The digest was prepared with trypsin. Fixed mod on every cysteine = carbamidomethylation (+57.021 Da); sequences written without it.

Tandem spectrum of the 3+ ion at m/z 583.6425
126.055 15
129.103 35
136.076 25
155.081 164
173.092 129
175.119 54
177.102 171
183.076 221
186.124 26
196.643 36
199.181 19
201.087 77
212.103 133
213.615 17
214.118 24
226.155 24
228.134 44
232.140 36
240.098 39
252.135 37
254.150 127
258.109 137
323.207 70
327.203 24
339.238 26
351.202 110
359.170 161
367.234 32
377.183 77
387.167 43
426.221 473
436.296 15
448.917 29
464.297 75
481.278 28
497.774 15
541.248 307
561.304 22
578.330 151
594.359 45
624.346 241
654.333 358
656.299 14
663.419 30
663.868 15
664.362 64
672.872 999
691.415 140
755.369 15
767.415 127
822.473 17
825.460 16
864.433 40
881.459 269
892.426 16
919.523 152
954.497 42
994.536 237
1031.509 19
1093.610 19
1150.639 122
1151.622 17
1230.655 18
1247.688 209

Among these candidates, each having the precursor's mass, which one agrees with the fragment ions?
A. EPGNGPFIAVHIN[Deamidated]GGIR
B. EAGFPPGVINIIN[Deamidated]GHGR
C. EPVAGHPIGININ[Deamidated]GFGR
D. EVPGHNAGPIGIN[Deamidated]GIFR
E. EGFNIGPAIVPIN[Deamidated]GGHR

The answer is B. In terms of matched b and y ions, the counts are 2 for A, 19 for B, 2 for C, 1 for D and 5 for E.

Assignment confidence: 99%
Explained peaks: 672.872 -> y13++, 426.221 -> y4, 654.333 -> y6, 541.248 -> y5, 881.459 -> y8, 624.346 -> y12++, 994.536 -> y9, 183.076 -> b2-H2O, 1247.688 -> y12, 155.081 -> int PG, 578.330 -> int PPGVIN, 258.109 -> b3, 173.092 -> a2, 254.150 -> int PGV, 767.415 -> y7, 1150.639 -> y11, 351.202 -> int PPGV, 201.087 -> b2, 664.362 -> y13-NH3++, 175.119 -> y1, 594.359 -> int PGVINI, 228.134 -> int IN, 387.167 -> b4-H2O, 864.433 -> y8-NH3, 240.098 -> b3-H2O, 252.135 -> int PPG, 232.140 -> y2, 367.234 -> int PGVI, 481.278 -> int PGVIN, 327.203 -> int VIN, 1093.610 -> y10, 1230.655 -> y12-NH3, 213.615 -> y4++, 497.774 -> y9++, 755.369 -> b8, 656.299 -> b7